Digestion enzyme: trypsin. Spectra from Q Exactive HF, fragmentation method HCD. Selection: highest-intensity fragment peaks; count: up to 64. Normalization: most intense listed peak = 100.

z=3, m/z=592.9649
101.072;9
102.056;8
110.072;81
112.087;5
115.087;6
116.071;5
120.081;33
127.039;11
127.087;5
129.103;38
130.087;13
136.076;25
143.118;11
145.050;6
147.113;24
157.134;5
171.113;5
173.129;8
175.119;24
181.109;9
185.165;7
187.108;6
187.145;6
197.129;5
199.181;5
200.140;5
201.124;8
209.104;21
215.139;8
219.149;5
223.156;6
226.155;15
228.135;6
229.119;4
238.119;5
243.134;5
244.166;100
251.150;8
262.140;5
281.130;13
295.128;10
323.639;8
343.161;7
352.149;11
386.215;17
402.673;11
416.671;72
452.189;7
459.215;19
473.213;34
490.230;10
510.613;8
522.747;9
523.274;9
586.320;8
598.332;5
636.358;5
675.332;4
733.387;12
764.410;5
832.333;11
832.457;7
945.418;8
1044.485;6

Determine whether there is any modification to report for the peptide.
None to report.

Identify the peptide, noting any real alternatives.
HAGEGHGGEIVFGGIDPK, almost certain

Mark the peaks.
147.113 y1 | 244.166 y2 | 586.320 y6 | 733.387 y7 | 832.457 y8 | 209.104 b2 | 452.189 b5 | 295.128 b6 2+ | 323.639 b7 2+ | 352.149 b8 2+ | 832.333 b9 | 416.671 b9 2+ | 945.418 b10 | 473.213 b10 2+ | 1044.485 b11 | 522.747 b11 2+ | 129.103 y1-H2O | 130.087 y1-NH3 | 226.155 y2-H2O | 181.109 a2 | 143.118 GI-CO internal | 171.113 GI internal | 201.124 ID-CO internal | 215.139 EI-CO internal | 228.135 GGI internal | 229.119 ID internal | 243.134 EI internal | 343.161 GGID internal | 102.056 Imm-E | 110.072 Imm-H | 120.081 Imm-F

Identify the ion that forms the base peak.
The ion at m/z 244.166 is y2, corresponding to the last 2 residues (PK), charge 1+.

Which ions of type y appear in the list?
y1, y2, y6, y7 and y8.

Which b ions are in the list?
b2, b5, b6, b7, b8, b9, b10 and b11.